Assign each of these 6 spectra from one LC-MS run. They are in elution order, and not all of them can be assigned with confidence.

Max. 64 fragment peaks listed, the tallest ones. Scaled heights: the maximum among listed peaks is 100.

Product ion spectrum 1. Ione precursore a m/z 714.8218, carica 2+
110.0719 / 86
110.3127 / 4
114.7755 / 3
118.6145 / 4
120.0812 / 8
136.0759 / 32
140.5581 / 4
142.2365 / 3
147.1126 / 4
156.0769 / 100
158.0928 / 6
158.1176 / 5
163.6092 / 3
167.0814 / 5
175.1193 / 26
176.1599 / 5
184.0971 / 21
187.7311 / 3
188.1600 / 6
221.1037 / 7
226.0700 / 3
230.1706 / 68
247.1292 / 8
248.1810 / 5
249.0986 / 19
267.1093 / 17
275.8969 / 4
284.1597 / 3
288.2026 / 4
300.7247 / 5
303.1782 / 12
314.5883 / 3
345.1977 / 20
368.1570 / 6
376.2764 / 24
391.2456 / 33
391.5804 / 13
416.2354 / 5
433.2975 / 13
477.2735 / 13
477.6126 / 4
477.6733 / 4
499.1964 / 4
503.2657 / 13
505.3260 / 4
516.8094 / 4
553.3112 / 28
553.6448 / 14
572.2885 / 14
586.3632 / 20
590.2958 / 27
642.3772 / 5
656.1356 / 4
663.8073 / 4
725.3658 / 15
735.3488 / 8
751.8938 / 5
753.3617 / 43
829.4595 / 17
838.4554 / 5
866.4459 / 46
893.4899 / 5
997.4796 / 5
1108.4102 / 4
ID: (tmt)-DASSYLMM(ox)EH
Probability: 0.95
Alternative assignments: n/a
PTMs: a TMT 6/10/11-plex tag on the N-terminus and oxidation on M8; Intensity explained: 56%; Taxon: Mus musculus
Fragment annotation:
156.08	y1
345.20	b1
416.24	b2
503.27	b3
590.30	b4
753.36	b5
866.45	b6
997.48	b7
267.11	y2-H2O
368.16	y3-CH4SO
499.20	y4-CH4SO
572.29	b4-H2O
735.35	b5-H2O
725.37	a5
838.46	a6
110.07	immonium H
136.08	immonium Y
230.17	cleaved tag

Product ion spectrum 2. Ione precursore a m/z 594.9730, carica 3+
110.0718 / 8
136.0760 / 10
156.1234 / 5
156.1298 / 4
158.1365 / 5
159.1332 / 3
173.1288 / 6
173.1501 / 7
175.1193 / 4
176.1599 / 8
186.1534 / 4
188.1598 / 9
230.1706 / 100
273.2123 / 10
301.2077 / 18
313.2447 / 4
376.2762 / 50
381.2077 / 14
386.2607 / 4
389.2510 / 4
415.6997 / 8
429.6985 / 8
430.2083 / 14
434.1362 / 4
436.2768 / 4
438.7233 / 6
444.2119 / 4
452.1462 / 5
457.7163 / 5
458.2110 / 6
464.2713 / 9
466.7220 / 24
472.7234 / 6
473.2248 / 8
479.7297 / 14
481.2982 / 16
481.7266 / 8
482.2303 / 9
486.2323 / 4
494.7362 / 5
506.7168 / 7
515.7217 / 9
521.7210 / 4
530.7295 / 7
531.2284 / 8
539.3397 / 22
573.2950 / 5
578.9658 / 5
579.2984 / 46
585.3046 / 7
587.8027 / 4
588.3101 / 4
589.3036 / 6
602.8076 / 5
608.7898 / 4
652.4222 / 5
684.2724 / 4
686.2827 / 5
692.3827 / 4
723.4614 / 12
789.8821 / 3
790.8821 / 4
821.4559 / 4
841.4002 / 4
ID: (tmt)-AYDLQSDAIYK(tmt) plus a calcium ion in place of two protons (+37.947 Da), site not determined
Probability: 0.90
Alternative assignments: n/a
Taxon: Mus musculus
Fragment annotation:
376.28	y1
539.34	y2
652.42	y3
723.46	y4
438.72	y5++
602.81	y8++
301.21	b1
464.27	b2
579.30	b3
692.38	b4
430.21	y5-NH3++
273.21	a1
436.28	a2
444.21	int DLQS
136.08	immonium Y
230.17	cleaved tag

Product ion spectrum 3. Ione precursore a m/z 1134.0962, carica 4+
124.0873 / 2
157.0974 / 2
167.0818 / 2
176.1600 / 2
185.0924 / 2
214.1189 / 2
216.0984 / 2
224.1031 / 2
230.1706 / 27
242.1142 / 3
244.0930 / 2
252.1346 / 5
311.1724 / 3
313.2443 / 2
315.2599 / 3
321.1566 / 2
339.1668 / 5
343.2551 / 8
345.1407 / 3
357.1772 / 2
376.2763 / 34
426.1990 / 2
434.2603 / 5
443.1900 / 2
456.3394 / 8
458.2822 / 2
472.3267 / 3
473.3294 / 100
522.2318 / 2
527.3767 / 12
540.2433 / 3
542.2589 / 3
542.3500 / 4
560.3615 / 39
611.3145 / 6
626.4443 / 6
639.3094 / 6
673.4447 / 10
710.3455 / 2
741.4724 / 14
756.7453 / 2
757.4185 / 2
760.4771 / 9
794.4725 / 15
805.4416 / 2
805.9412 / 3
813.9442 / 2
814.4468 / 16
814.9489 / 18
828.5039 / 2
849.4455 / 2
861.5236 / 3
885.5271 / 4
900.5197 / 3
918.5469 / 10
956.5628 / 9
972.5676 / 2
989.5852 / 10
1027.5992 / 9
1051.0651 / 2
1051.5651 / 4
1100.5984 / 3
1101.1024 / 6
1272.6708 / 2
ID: (tmt)-LLAVDSGAAPSDDK(tmt)GSSAVTNELC(cam)SPPGSSNVAGTSLSPK(tmt) at M+2
Probability: 0.98
Alternative assignments: n/a
PTMs: a TMT 6/10/11-plex tag on the N-terminus, a TMT 6/10/11-plex tag on K14, carbamidomethylation on C24 and a TMT 6/10/11-plex tag on K40; Intensity explained: 87%; Taxon: Mus musculus
Fragment annotation:
376.28	y1
473.33	y2
560.36	y3
673.44	y4
760.48	y5
861.52	y6
918.55	y7
989.59	y8
814.45	y15++
343.26	b1
456.34	b2
527.38	b3
626.44	b4
741.47	b5
828.50	b6
885.53	b7
956.56	b8
1027.60	b9
1051.07	b18++
1100.60	b19++
1272.67	b22++
542.35	y3-H2O
805.44	y15-H2O++
805.94	y15-NH3++
849.45	y16-NH3++
315.26	a1
157.10	int PS-CO
167.08	int PS-H2O
185.09	int PS
214.12	int NV
216.10	int TN
224.10	int PGS-H2O
242.11	int PGS
244.09	int NE
252.13	int PPG
339.17	int SPPG
345.14	int TNE
357.18	int NEL
426.20	int PPGSS
443.19	int PGSSN
540.24	int PPGSSN
542.26	int PGSSNV
230.17	cleaved tag
814.95	y15++ iso1
1051.57	b18++ iso1
1101.10	b19++ iso1

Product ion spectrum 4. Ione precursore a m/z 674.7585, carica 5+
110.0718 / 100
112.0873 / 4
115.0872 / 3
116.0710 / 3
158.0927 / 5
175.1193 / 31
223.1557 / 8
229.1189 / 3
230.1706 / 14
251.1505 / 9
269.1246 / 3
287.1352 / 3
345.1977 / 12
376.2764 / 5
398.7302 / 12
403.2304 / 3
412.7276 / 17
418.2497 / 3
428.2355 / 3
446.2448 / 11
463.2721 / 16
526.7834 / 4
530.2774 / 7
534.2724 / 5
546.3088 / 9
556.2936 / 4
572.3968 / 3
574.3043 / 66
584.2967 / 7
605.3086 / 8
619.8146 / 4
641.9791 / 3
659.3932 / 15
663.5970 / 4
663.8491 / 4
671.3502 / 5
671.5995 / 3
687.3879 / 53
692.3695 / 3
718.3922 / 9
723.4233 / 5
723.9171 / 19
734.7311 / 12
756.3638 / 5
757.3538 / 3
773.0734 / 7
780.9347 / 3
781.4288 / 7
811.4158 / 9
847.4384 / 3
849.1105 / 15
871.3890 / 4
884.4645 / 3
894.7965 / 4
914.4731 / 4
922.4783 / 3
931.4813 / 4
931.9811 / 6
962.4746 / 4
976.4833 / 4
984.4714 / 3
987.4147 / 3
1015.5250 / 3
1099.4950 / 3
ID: (tmt)-DTQLHLDDALRGQDDLK(tmt)EQ(deam)LAMVER at M+1
Probability: 0.70
Alternative assignments: (tmt)-DTQLHLDDALRGQ(deam)DDLK(tmt)EQLAMVER at M+1, probability 0.20
Taxon: Mus musculus
Fragment annotation (best match):
175.12	y1
403.23	y3
534.27	y4
605.31	y5
718.39	y6
847.44	y7
976.48	y8
723.92	y10++
781.43	y11++
931.48	y14++
734.73	y17+++
773.07	y18+++
811.42	y19+++
849.11	y20+++
894.80	y21+++
345.20	b1
446.24	b2
574.30	b3
687.39	b4
412.73	b5++
526.78	b7++
584.30	b8++
619.81	b9++
884.46	b19+++
158.09	y1-NH3
287.14	y2-NH3
922.48	y14-H2O++
428.24	b2-H2O
556.29	b3-H2O
418.25	a2
546.31	a3
659.39	a4
223.16	int LH-CO
229.12	int LD
251.15	int LH
110.07	immonium H
112.09	immonium R-NH3
230.17	cleaved tag
931.98	y14++ iso1

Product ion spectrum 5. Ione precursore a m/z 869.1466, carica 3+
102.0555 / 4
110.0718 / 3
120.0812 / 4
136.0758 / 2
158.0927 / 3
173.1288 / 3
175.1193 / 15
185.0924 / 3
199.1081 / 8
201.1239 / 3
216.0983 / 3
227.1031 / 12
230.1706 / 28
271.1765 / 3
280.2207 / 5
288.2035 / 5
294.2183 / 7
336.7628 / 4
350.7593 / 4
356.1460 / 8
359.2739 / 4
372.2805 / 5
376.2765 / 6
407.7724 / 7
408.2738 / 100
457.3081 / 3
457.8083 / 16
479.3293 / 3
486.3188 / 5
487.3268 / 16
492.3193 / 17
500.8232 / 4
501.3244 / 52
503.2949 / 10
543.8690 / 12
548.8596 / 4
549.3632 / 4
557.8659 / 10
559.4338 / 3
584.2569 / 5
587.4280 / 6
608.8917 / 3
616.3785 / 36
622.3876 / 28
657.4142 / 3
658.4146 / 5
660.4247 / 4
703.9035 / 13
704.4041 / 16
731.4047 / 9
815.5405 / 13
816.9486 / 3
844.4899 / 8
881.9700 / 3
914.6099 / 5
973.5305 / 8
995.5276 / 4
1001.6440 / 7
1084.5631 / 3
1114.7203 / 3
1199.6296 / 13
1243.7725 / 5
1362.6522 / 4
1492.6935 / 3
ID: (tmt)-K(tmt)LDVSIEM(diox)PEELDISQLR
Probability: 0.90
Alternative assignments: n/a
PTMs: a TMT 6/10/11-plex tag on the N-terminus, a TMT 6/10/11-plex tag on K1 and dioxidation on M8; Intensity explained: 83%; Taxon: Mus musculus
Fragment annotation:
175.12	y1
288.20	y2
503.29	y4
616.38	y5
731.40	y6
844.49	y7
973.53	y8
1199.63	y10
1362.65	y11
587.43	b1
294.22	b1++
350.76	b2++
815.54	b3
408.27	b3++
914.61	b4
457.81	b4++
1001.64	b5
501.32	b5++
1114.72	b6
557.87	b6++
1243.77	b7
622.39	b7++
703.90	b8++
816.95	b10++
995.53	b13++
158.09	y1-NH3
271.18	y2-NH3
1084.56	y9-H2O
492.32	b5-H2O++
548.86	b6-H2O++
559.43	a1
173.13	int SI-CO
199.11	int PE-CO
201.12	int SI
216.10	int SQ
227.10	int PE
356.15	int PEE
584.26	int PEELD
102.06	immonium E
230.17	cleaved tag
549.36	b6-H2O++ iso1
704.40	b8++ iso1

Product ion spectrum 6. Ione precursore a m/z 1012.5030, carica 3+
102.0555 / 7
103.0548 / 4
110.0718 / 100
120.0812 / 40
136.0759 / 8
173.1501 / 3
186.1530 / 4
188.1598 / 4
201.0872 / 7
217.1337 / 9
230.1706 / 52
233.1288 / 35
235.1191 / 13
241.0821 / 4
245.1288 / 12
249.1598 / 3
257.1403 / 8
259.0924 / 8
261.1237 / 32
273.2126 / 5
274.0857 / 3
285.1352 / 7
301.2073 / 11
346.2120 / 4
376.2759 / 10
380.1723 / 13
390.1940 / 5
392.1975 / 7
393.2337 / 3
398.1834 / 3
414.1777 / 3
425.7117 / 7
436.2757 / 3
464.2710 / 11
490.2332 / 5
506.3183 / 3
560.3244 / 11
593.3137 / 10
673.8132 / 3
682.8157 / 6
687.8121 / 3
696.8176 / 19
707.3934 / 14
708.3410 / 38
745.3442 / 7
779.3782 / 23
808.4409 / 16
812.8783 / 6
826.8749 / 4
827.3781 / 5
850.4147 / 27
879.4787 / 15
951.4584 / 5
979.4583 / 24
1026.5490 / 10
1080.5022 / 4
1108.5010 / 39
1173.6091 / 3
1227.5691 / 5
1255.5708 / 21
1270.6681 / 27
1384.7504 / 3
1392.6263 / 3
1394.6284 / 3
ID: (tmt)-AYEDAAEEFHPYIPFFATFDS(-h2o)K(tmt)
Probability: 0.45
Alternative assignments: (tmt)-AYEDAAEEFHPYIPFFATFD(-h2o)SK(tmt), probability 0.45
The site of the modification is ambiguous.
Taxon: Mus musculus
Fragment annotation (best match):
376.28	y1
560.32	y3
707.39	y4
808.44	y5
879.48	y6
1026.55	y7
1173.61	y8
1270.67	y9
301.21	b1
464.27	b2
593.31	b3
708.34	b4
779.38	b5
850.41	b6
979.46	b7
1108.50	b8
1255.57	b9
1392.63	b10
696.82	b10++
745.34	b11++
826.87	b12++
687.81	b10-H2O++
273.21	a1
436.28	a2
951.46	a7
1080.50	a8
1227.57	a9
201.09	int AE
217.13	int PF-CO
233.13	int PY-CO
235.12	int HP
241.08	int EE-H2O
245.13	int PF
257.14	int FH-CO
259.09	int EE
261.12	int PY
285.14	int FH
392.20	int PFF
398.18	int HPY
414.18	int EFH
102.06	immonium E
110.07	immonium H
120.08	immonium F
136.08	immonium Y
230.17	cleaved tag
827.38	b12++ iso1

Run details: Sampled organism(s): Mus musculus. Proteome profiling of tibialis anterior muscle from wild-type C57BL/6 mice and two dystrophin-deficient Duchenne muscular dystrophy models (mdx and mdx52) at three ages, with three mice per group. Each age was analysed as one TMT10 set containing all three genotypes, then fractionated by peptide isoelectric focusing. Sample details: strain: C57BL/6 background; material: tibialis anterior muscle; health: mixed: healthy and Duchenne muscular dystrophy models; time: 80 weeks of age; multiplexed genotypes: wild type, mdx, mdx52 (3 mice each); fraction: IEF fraction 28. Digested with trypsin. Fragmentation: HCD; instrument: Q Exactive.